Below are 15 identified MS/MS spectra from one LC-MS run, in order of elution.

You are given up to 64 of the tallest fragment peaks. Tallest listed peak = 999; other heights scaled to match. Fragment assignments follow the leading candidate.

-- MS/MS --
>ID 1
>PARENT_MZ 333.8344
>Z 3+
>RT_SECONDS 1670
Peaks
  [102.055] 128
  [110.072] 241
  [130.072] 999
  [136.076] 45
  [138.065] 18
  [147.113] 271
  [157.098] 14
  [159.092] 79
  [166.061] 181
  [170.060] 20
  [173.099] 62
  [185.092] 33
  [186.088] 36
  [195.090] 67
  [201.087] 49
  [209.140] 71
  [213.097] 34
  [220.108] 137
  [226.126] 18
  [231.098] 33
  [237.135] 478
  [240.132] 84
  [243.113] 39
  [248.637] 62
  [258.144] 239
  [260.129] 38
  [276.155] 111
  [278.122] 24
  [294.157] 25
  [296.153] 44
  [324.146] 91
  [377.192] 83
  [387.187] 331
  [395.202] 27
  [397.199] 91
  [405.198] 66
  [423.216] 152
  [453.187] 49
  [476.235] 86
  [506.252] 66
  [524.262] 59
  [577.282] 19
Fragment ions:
147.113  y1 +K
276.155  y2 +E
405.198  y3 +E
476.235  y4 +A
577.282  y5 +T
237.135  b2 +VH
423.216  b3 +W
524.262  b4 +T
258.144  y2-H2O
387.187  y3-H2O
506.252  b4-H2O
209.140  a2
201.087  AE internal
296.153  HW-CO internal
324.146  HW internal
102.055  imm(E)
110.072  imm(H)
159.092  imm(W)
Candidates, best first:
1. VHWTAEEK, 99%
Elemental formula: C45H66N12O14
Calculated monoisotopic mass: 998.4821 Da
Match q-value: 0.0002

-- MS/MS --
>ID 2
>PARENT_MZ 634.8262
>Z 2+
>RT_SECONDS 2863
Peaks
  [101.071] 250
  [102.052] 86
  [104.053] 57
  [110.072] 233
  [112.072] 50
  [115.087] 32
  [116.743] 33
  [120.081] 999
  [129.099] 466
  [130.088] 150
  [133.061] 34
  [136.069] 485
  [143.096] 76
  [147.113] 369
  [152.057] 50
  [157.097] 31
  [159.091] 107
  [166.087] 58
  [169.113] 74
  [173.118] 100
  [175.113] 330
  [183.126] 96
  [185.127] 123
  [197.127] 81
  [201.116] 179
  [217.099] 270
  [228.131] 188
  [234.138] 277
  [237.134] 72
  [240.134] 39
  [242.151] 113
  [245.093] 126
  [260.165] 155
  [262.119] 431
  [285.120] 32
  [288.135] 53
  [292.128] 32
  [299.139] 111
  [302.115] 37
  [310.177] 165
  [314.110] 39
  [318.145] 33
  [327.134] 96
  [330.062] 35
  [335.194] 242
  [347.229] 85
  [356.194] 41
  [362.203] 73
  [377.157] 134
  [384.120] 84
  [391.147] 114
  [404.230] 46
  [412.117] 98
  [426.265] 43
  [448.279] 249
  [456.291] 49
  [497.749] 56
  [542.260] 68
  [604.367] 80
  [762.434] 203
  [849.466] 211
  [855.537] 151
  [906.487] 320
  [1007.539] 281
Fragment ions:
147.113  y1 +K
335.194  y3 +TS
448.279  y4 +I
604.367  y6 +GV
762.434  y8 +GT
849.466  y9 +S
906.487  y10 +G
1007.539  y11 +T
262.119  b2 +FN
130.088  y1-NH3
245.093  b2-NH3
120.081  imm(F)
Candidates, best first:
1. FNTGSGTGVITSK, 99%
Elemental formula: C54H89N15O20
Calculated monoisotopic mass: 1267.6408 Da
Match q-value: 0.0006

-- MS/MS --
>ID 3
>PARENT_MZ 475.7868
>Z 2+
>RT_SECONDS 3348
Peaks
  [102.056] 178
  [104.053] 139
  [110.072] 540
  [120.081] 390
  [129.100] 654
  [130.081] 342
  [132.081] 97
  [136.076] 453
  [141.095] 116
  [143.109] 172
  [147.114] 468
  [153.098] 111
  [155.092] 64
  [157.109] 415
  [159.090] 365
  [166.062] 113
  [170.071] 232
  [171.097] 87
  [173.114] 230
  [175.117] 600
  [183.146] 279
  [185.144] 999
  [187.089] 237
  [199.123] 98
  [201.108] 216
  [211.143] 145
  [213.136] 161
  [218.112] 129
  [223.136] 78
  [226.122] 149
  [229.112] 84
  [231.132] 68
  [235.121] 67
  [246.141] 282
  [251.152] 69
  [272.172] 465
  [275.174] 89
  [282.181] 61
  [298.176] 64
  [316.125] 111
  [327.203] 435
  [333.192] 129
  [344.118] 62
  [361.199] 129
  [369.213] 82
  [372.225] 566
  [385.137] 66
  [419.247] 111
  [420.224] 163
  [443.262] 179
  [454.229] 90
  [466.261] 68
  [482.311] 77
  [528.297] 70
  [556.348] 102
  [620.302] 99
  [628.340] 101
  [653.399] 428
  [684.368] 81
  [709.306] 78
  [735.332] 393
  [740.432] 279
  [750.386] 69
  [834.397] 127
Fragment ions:
147.114  y1 +K
275.174  y3 +GA
372.225  y4 +P
443.262  y5 +A
556.348  y6 +L
653.399  y7 +P
327.203  y7++
740.432  y8 +S
419.247  y9++ +P
211.143  b2 +LP
298.176  b3 +S
183.146  a2
282.181  PLA internal
369.213  SPLA internal
Candidates, best first:
1. LPSPLAPGAK, 99%
Elemental formula: C44H75N11O12
Calculated monoisotopic mass: 949.5597 Da
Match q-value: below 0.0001

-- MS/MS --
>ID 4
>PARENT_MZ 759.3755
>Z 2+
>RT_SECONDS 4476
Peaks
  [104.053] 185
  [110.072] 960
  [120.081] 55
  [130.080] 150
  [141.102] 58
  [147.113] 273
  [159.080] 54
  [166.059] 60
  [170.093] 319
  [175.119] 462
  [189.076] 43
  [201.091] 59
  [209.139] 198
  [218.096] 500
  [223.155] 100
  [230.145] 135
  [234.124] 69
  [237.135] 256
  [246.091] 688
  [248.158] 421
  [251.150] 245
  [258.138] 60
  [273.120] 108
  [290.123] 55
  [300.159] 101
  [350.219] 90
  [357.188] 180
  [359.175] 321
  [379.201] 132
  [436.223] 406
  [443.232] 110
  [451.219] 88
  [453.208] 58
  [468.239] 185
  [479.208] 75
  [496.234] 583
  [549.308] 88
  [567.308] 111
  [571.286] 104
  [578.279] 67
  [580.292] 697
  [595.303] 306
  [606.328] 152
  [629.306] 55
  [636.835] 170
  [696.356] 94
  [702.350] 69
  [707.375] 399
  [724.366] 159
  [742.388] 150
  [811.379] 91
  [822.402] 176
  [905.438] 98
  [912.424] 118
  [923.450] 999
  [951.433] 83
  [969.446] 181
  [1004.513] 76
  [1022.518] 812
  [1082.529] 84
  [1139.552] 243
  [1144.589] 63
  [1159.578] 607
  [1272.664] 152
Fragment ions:
147.113  y1 +K
248.158  y2 +T
379.201  y3 +M
436.223  y4 +G
549.308  y5 +I
606.328  y6 +G
707.375  y7 +T
822.402  y8 +D
923.450  y9 +T
1022.518  y10 +V
1159.578  y11 +H
580.292  y11++
1272.664  y12 +L
636.835  y12++
702.350  y13++ +M
246.091  b2 +NM
359.175  b3 +L
496.234  b4 +H
595.303  b5 +V
696.356  b6 +T
811.379  b7 +D
912.424  b8 +T
969.446  b9 +G
1082.529  b10 +I
1139.552  b11 +G
905.438  y9-H2O
1004.513  y10-H2O
571.286  y11-H2O++
479.208  b4-NH3
578.279  b5-NH3
951.433  b9-H2O
218.096  a2
468.239  a4
567.308  a5
209.139  HV-CO internal
223.155  LH-CO internal
237.135  HV internal
251.150  LH internal
350.219  LHV internal
453.208  HVTD internal
104.053  imm(M)
110.072  imm(H)
Candidates, best first:
1. NMLHVTDTGIGMTK, 99%
Elemental formula: C63H108N18O21S2
Calculated monoisotopic mass: 1516.7378 Da
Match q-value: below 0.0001

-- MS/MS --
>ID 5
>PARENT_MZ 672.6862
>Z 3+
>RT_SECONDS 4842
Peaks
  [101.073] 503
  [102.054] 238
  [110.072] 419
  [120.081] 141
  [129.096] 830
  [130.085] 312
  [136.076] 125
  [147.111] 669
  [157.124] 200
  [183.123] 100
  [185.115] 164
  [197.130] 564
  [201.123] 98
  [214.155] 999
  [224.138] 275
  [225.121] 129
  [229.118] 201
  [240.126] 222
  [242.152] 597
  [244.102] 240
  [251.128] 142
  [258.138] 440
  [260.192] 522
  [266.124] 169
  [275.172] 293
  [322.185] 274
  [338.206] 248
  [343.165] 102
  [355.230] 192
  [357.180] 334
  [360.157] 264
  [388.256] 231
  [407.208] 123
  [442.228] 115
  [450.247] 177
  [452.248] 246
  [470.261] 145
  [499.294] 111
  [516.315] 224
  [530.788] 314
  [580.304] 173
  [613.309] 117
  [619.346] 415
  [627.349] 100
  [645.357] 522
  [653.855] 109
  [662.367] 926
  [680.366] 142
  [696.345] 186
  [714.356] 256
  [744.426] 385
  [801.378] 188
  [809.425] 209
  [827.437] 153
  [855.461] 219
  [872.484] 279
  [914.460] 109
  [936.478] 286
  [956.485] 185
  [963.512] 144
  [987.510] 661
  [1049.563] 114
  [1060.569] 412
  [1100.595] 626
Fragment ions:
147.111  y1 +K
260.192  y2 +L
619.346  y5 +PFD
963.512  y8 +SEK
1060.569  y9 +P
530.788  y9++
322.185  b3 +ALH
450.247  b4 +Q
613.309  b5 +Y
714.356  b6 +T
827.437  b7 +L
956.485  b8 +E
130.085  y1-NH3
696.345  b6-H2O
809.425  b7-H2O
360.157  PFD internal
442.228  PSEK internal
102.054  imm(E)
110.072  imm(H)
120.081  imm(F)
136.076  imm(Y)
Candidates, best first:
1. ALHQYTLEPSEKPFDLK, 99%
Elemental formula: C93H142N22O28
Calculated monoisotopic mass: 2015.0364 Da
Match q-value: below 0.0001

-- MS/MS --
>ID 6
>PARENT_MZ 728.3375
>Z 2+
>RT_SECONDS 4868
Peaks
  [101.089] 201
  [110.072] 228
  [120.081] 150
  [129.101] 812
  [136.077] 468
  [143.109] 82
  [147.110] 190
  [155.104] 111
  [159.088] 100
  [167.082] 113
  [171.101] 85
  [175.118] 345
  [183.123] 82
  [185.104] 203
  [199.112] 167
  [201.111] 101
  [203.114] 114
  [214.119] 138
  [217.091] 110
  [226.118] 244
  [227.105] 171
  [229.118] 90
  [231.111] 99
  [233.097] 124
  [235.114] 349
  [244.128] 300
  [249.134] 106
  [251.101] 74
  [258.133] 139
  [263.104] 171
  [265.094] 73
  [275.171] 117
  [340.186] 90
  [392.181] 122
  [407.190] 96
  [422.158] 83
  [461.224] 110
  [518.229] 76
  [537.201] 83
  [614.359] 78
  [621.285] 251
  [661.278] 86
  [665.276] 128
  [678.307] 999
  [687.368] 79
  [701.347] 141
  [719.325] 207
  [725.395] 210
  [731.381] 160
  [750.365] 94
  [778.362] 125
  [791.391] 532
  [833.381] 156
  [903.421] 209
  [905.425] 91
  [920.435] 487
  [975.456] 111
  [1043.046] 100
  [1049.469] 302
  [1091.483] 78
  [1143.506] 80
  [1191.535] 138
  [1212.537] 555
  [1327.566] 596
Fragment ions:
175.118  y1 +R
621.285  y5
678.307  y6 +G
791.391  y7 +I
920.435  y8 +E
1049.469  y9 +E
1212.537  y10 +Y
1327.566  y11 +D
244.128  b2 +KD
407.190  b3 +Y
665.276  b5 +EE
778.362  b6 +I
661.278  y6-NH3
226.118  b2-H2O
227.105  b2-NH3
518.229  b4-H2O
750.365  a6
719.325  parent-H2O++
422.158  YEE internal
136.077  imm(Y)
Candidates, best first:
1. KDYEEIGPSIC(+45.99)R, 99%
Elemental formula: C61H98N16O21S2
Calculated monoisotopic mass: 1454.6534 Da
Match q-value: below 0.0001

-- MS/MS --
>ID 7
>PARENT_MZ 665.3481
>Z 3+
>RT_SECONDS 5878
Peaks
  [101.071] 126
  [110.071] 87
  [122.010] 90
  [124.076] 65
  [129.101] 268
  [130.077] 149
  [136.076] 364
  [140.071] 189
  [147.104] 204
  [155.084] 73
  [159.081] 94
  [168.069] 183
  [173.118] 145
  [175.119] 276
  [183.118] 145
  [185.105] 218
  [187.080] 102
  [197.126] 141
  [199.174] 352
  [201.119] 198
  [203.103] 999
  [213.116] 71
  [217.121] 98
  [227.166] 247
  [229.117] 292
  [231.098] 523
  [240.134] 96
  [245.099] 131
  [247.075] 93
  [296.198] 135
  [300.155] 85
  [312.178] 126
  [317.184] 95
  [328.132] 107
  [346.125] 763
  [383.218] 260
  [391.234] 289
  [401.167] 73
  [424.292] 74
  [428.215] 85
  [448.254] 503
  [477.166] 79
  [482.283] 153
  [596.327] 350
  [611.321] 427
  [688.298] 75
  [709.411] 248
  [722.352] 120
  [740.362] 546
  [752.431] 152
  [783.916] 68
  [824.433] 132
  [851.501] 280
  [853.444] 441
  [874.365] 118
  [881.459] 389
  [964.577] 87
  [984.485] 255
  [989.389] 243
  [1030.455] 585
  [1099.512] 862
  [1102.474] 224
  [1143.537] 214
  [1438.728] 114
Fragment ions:
175.119  y1 +R
312.178  y2 +H
383.218  y3 +A
482.283  y4 +V
596.327  y5 +N
709.411  y6 +L
824.433  y7 +D
881.459  y8 +G
1030.455  y9 +C(+45.99)
1143.537  y10 +L
1438.728  y13 +PVV
783.916  y14++ +K
229.117  b2 +LD
300.155  b3 +A
428.215  b4 +Q
752.431  b7 +KPV
851.501  b8 +V
964.577  b9 +L
296.198  PVV internal
424.292  KPVV internal
101.071  imm(Q)
110.071  imm(H)
Candidates, best first:
1. LDAQKPVVLC(+45.99)GDLNVAHR, 99%
Elemental formula: C85H144N26O25S2
Calculated monoisotopic mass: 1993.0237 Da
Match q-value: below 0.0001

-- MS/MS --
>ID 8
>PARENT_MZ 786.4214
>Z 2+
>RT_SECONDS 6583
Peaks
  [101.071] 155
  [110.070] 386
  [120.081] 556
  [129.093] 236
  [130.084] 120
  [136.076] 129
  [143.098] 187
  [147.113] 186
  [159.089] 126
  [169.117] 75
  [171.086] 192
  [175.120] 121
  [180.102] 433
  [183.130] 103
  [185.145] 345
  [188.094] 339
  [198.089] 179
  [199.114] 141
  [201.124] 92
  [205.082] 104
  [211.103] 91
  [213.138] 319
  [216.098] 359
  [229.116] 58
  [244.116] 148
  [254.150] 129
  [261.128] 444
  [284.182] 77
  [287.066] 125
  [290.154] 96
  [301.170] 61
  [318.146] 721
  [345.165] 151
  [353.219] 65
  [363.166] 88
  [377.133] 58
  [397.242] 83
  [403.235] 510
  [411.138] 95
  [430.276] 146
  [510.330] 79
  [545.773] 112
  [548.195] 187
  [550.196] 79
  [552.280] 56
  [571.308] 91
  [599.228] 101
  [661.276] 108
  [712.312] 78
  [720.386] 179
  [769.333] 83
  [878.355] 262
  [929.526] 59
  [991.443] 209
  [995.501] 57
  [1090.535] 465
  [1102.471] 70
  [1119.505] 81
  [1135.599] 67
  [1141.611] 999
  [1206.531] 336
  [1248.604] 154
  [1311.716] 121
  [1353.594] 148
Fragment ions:
147.113  y1 +K
929.526  y8
1141.611  y10 +PD
571.308  y10++
1311.716  y12 +GI
261.128  b2 +IM(+15.99)
318.146  b3 +G
130.084  y1-NH3
254.150  b3-CH4SO
290.154  a3
599.228  PDEEQ internal
712.312  PDEEQI internal
101.071  imm(Q)
Candidates, best first:
1. IM(+15.99)GIPDEEQIGLLK, 90%
Elemental formula: C69H118N16O23S
Calculated monoisotopic mass: 1570.8276 Da
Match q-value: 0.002

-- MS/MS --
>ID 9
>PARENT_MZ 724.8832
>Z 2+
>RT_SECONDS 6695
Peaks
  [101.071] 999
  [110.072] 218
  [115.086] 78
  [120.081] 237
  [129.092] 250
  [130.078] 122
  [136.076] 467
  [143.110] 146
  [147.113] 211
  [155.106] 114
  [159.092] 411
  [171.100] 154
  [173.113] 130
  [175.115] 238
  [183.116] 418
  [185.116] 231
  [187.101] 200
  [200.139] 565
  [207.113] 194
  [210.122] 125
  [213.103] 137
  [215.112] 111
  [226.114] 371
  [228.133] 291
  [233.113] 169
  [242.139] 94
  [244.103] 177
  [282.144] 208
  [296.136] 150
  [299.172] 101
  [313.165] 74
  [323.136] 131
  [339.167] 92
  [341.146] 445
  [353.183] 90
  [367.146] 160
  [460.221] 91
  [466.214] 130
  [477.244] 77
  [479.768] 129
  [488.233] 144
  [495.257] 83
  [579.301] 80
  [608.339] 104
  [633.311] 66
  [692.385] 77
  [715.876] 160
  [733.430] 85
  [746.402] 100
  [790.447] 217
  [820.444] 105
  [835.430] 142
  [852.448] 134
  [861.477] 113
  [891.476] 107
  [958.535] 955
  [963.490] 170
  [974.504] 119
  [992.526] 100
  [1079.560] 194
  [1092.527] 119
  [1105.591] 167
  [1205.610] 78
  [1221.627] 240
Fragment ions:
147.113  y1 +K
367.146  y3 +AC(+45.99)
466.214  y4 +V
579.301  y5 +L
692.385  y6 +L
820.444  y7 +Q
891.476  y8 +A
992.526  y9 +T
1079.560  y10 +S
1221.627  y12 +AA
228.133  b2 +QV
299.172  b3 +A
974.504  y9-H2O
210.122  b2-H2O
282.144  b3-NH3
353.183  b4-NH3
852.448  b9-H2O
101.071  a1
200.139  a2
715.876  parent-H2O++
Candidates, best first:
1. QVAASTAQLLVAC(+45.99)K, 99%
Elemental formula: C61H109N17O19S2
Calculated monoisotopic mass: 1447.7527 Da
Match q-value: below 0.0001
Probably mixed in: DPQFPAGPTALGFK/2 at m/z 723.38, with b3 341.146, y8 790.447, y9 861.477, y10 958.535

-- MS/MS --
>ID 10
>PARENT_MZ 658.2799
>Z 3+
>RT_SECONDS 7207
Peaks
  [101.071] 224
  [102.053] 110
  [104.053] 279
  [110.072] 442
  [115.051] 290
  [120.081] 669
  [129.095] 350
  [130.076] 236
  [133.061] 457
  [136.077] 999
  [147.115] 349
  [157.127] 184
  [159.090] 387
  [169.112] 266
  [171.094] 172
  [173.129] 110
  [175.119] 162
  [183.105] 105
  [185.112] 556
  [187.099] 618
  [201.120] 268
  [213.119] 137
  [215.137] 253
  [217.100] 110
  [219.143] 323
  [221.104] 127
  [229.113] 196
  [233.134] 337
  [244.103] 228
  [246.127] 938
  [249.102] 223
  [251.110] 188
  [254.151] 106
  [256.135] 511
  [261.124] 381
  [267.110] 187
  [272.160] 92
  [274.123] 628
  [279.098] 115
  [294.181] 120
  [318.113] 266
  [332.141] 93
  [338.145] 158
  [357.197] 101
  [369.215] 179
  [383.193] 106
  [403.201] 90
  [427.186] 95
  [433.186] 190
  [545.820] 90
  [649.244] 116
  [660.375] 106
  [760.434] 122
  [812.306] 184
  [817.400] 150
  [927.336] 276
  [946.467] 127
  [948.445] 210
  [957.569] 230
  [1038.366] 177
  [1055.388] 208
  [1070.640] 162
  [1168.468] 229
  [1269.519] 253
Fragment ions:
147.115  y1 +K
649.244  y5
812.306  y6 +Y
927.336  y7 +D
1055.388  y8 +Q
1168.468  y9 +L
1269.519  y10 +T
274.123  b2 +SW
1038.366  y8-NH3
246.127  a2
254.151  GLT-H2O internal
272.160  GLT internal
318.113  MEG internal
101.071  imm(Q)
104.053  imm(M)
110.072  imm(H)
136.077  imm(Y)
159.090  imm(W)
Candidates, best first:
1. SWMEGLTLQDYSEHC(+45.99)K, 99%
Elemental formula: C84H125N21O28S3
Calculated monoisotopic mass: 1971.8165 Da
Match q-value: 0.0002

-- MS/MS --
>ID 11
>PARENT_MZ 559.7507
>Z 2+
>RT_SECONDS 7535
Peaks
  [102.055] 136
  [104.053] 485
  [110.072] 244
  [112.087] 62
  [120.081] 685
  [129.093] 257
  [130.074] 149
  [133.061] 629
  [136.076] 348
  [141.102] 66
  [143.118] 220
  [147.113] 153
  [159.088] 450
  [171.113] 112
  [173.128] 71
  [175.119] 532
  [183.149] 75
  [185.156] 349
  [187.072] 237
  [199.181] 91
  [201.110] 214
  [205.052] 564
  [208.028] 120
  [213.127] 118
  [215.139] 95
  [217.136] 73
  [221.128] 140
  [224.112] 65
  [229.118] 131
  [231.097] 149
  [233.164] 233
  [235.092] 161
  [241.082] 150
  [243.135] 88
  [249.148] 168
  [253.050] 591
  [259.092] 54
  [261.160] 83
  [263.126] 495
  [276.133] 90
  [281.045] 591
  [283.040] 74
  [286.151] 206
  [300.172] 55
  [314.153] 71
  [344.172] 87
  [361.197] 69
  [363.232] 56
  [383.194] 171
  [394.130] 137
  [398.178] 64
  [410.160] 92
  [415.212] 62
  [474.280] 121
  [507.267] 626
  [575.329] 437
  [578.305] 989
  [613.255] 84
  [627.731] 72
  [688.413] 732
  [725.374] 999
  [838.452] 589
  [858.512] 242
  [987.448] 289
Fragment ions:
175.119  y1 +R
507.267  y4 +GFQ
578.305  y5 +A
725.374  y6 +F
838.452  y7 +L
987.448  y8 +C(+45.99)
281.045  b2 +MC(+45.99)
394.130  b3 +L
286.151  y2-NH3
253.050  a2
233.164  LF-CO internal
261.160  LF internal
276.133  FQ internal
410.160  C(+45.99)LF internal
104.053  imm(M)
112.087  imm(R-NH3)
120.081  imm(F)
Candidates, best first:
1. MC(+45.99)LFAGFQR, 99%
Elemental formula: C49H75N13O11S3
Calculated monoisotopic mass: 1117.4871 Da
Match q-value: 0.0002

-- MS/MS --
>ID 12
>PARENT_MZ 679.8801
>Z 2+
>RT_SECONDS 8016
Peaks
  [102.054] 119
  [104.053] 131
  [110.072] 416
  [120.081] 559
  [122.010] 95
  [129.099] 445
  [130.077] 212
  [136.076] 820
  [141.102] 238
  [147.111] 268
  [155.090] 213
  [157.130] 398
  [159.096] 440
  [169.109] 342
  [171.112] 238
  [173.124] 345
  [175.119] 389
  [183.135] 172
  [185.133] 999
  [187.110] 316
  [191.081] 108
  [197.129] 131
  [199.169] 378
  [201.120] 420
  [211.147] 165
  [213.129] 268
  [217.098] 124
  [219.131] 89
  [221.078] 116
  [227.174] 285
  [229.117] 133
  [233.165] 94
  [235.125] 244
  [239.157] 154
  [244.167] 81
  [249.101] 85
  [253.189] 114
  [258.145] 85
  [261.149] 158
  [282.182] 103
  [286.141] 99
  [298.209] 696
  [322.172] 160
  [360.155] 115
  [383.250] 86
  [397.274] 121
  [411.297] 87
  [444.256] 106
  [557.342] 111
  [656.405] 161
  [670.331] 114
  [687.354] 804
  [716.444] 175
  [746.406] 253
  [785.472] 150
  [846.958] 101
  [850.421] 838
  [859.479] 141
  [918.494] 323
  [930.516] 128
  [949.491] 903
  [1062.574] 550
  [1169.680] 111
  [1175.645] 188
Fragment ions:
147.111  y1 +K
746.406  y8
859.479  y9 +L
930.516  y10 +A
201.120  b2 +LS
282.182  b3-H2O
173.124  a2
102.054  imm(E)
Candidates, best first:
1. LSVEALGSLGGDLK, 90%
Elemental formula: C59H103N15O21
Calculated monoisotopic mass: 1357.7453 Da
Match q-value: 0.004

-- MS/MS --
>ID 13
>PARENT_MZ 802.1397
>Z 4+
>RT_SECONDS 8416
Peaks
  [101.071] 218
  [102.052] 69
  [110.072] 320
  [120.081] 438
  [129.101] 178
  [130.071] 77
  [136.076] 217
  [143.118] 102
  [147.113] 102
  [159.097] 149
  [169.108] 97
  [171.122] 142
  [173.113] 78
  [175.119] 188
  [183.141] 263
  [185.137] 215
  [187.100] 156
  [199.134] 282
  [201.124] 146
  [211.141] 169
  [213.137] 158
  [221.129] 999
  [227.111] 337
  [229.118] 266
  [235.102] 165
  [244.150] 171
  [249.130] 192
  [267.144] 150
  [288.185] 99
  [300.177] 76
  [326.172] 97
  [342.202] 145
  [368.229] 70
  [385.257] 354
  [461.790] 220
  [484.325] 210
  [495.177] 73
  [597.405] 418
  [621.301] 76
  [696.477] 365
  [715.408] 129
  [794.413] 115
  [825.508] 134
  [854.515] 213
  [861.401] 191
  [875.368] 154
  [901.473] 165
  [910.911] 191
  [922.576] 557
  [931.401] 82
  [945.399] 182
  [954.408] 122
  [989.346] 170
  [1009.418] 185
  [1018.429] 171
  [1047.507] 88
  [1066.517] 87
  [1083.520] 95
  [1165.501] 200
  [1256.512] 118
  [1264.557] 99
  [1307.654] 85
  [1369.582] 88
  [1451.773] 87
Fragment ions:
175.119  y1 +R
385.257  y3 +PI
484.325  y4 +V
597.405  y5 +L
696.477  y6 +V
922.576  y8 +PE
461.790  y8++
1451.773  y13
368.229  y3-NH3
221.129  a2
326.172  PEV internal
342.202  EVL internal
101.071  imm(Q)
110.072  imm(H)
120.081  imm(F)
Candidates, best first:
1. TFPLC(+45.99)FDDHDPAVIHENASQPEVLVPIR, 90%
Elemental formula: C143H217N37O43S2
Calculated monoisotopic mass: 3204.5372 Da
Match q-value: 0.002

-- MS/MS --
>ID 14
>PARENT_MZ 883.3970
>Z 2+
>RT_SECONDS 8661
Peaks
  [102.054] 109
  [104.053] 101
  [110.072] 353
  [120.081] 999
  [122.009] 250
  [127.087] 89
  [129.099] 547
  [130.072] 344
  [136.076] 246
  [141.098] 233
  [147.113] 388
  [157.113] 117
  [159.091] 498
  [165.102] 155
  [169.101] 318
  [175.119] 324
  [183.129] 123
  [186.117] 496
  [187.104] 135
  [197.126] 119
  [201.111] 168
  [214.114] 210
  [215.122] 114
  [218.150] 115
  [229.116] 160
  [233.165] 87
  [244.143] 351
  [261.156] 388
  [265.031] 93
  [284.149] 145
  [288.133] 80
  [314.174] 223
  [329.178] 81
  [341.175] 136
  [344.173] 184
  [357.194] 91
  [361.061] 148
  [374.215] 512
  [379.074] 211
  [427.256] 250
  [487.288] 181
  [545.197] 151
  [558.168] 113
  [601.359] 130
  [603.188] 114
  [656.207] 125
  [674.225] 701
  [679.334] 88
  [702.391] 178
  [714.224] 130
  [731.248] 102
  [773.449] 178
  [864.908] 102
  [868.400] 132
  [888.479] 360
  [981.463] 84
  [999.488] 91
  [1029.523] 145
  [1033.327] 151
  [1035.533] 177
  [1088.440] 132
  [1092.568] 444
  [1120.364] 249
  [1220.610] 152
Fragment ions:
147.113  y1 +K
261.156  y2 +N
601.359  y5 +NIL
773.449  y7 +AT
888.479  y8 +D
1035.533  y9 +F
1092.568  y10 +G
603.188  b5
674.225  b6 +A
731.248  b7 +G
714.224  b7-NH3
197.126  a2
379.074  C(+45.99)DN internal
120.081  imm(F)
Candidates, best first:
1. (-17.03)-QLC(+45.99)DNAGFDATNILNK, 99%
Elemental formula: C74H116N20O26S2
Calculated monoisotopic mass: 1764.7811 Da
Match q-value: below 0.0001

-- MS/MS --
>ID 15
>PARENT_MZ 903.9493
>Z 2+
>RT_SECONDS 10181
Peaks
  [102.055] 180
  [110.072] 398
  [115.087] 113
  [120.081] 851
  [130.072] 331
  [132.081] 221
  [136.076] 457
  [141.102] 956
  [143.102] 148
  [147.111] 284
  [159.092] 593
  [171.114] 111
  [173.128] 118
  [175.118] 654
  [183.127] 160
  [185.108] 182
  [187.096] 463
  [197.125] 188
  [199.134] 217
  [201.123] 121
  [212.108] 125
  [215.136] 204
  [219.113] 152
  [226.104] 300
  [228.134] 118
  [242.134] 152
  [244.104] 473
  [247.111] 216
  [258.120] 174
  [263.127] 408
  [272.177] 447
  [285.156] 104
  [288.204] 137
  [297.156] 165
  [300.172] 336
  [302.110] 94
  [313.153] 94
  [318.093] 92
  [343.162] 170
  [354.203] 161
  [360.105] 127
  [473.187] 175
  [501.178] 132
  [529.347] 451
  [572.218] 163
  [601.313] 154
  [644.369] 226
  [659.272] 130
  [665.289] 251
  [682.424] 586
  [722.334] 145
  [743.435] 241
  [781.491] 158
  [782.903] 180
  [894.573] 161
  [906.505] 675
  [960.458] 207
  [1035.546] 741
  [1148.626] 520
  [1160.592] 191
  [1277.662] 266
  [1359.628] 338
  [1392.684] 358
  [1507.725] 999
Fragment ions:
175.118  y1 +R
288.204  y2 +L
529.347  y4 +QL
644.369  y5 +D
743.435  y6 +V
906.505  y7 +Y
1035.546  y8 +E
1148.626  y9 +L
1277.662  y10 +E
1392.684  y11 +D
1507.725  y12 +D
300.172  b2 +LW
659.272  b5 +DDE
272.177  a2
343.162  VDQ internal
360.105  DDE internal
473.187  DDEL internal
102.055  imm(E)
136.076  imm(Y)
159.092  imm(W)
Candidates, best first:
1. LWDDELEYVDQLLR, 99%
Elemental formula: C82H123N19O27
Calculated monoisotopic mass: 1805.8836 Da
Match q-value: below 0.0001

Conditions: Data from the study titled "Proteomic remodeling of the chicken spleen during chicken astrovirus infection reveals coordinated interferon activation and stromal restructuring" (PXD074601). Species of origin: Gallus gallus. Experimental condition: strain: specific-pathogen-free White Leghorn; material: spleen; time: 4 days post-infection. Digestion of the proteins employed trypsin. Which instrument? Q Exactive.